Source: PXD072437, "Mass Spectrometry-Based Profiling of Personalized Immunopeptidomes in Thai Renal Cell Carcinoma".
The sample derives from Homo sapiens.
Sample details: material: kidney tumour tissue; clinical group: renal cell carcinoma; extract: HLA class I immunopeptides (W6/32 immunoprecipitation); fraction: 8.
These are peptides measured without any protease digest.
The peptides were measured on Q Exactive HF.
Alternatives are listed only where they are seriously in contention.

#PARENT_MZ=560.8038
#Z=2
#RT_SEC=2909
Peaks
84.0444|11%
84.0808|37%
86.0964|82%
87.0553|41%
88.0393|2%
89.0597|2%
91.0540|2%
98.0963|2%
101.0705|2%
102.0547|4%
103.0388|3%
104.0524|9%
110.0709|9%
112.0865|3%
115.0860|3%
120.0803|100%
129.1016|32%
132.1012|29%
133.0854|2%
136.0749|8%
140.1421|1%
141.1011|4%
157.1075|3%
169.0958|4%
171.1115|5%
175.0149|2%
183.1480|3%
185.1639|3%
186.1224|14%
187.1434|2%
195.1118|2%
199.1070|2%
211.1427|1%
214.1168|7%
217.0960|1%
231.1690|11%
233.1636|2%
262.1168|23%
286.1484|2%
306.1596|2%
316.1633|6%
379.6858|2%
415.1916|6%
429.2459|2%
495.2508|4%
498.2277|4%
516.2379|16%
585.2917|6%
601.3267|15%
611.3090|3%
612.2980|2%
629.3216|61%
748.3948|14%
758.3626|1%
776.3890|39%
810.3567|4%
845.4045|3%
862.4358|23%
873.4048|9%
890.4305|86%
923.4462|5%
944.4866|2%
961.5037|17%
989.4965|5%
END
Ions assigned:
y1 +I: 132.1012
y2 +V: 231.1690
b2 +RE: 286.1484
b3 +E: 415.1916
b4 +T: 516.2379
b5 +L: 629.3216
b6 +F: 776.3890
b7 +N: 890.4305
b8 +V: 989.4965
b8^2+: 495.2508
b4-18: 498.2277
b5-18: 611.3090
b5-17: 612.2980
b5-18^2+: 306.1596
b7-17: 873.4048
a5: 601.3267
a6: 748.3948
a7: 862.4358
a8: 961.5037
int. NV-28: 186.1224
int. NV: 214.1168
int. FN: 262.1168
imm. E-18: 84.0444
imm. L/I: 86.0964
imm. N: 87.0553
imm. E: 102.0547
imm. R-17: 112.0865
imm. F: 120.0803
Proposed sequence: REETLFNVI
Reliability: secure
Explained intensity: 78% | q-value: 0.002 | Protein match: Inositol 1,4,5-trisphosphate-gated calcium channel ITPR3 (ITPR3, Q14573) | Position in protein: 2351-2359 | Species: Homo sapiens | Observed mass: 1119.593 Da